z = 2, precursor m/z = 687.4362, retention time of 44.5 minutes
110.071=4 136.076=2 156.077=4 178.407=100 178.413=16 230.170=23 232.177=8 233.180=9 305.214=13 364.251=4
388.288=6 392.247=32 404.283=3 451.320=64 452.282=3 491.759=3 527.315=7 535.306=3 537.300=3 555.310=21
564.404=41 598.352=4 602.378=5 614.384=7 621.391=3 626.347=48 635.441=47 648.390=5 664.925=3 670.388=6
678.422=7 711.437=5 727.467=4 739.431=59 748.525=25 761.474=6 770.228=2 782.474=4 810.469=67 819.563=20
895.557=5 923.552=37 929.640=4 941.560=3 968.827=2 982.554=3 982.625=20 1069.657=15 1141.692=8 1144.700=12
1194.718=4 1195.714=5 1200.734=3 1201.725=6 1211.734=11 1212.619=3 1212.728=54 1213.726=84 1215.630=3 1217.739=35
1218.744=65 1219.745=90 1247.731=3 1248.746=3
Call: (tmtpro)-SYALALK(tmtpro) (0.99)
Precursor mass error: +0.2 ppm; From protein: ADP-sugar pyrophosphatase (NUDT5, Q9UKK9); Residues: 199-205; Organism: Homo sapiens; Precursor neutral mass: 1372.858 Da; Order taken from the database: none
Marked peaks: 810.469 -> b(5) | 451.320 -> y(1) | 739.431 -> b(4) | 626.347 -> b(3) | 635.441 -> y(3) | 564.404 -> y(2) | 923.552 -> b(6) | 392.247 -> b(1) | 748.525 -> y(4) | 555.310 -> b(2) | 982.625 -> y(6) | 819.563 -> y(5) | 305.214 -> intact tag | 527.315 -> a(2) | 711.437 -> a(4) | 895.557 -> a(6) | 364.251 -> a(1) | 782.474 -> a(5) | 598.352 -> a(3) | 537.300 -> b(2)-H2O | 136.076 -> Y immonium

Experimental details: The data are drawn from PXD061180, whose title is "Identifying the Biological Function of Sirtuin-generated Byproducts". The sample was prepared from Homo sapiens. Sample details: strain: HCT116; material: cell lysate; extract: soluble fraction after 48-58 °C heat gradient; multiplexed treatments: water control, O-acetyl-ADP-ribose, ADP-ribose, nicotinamide, NAD, AMP (1 mM each). Protein digestion was performed with trypsin. MS2 spectra: HCD, acquired on Orbitrap Fusion Lumos.